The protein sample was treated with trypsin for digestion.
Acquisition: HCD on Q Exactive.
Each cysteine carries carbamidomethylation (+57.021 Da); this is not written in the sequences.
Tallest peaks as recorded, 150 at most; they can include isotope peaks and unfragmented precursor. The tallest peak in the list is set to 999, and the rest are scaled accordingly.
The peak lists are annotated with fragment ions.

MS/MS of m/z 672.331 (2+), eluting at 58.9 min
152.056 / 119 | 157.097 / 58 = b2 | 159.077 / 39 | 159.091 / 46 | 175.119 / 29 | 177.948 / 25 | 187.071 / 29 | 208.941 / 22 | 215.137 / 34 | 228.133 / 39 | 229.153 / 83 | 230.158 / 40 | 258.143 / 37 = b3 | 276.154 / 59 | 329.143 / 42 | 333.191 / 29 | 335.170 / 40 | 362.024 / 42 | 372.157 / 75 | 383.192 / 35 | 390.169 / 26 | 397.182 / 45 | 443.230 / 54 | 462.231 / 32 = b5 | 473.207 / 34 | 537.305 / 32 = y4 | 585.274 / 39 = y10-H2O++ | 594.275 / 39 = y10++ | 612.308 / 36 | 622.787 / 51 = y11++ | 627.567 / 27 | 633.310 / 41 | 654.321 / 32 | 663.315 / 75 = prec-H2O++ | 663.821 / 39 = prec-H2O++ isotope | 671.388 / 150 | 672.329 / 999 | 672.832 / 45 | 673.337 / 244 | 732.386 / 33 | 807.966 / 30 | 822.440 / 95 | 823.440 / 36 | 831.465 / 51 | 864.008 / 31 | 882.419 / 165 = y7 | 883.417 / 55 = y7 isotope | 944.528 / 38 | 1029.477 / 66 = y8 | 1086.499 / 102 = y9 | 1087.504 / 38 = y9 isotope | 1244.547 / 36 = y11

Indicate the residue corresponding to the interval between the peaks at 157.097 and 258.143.
A residue mass of 101.048, that of threonine (T), matches the observed gap of 101.046.

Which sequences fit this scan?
{"VGTGFTEDDFKK": "very likely"}

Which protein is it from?
Probable DNA ligase (lig, O67398), residues 474 to 485.

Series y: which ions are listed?
y4, y7, y8, y9, y10 and y11.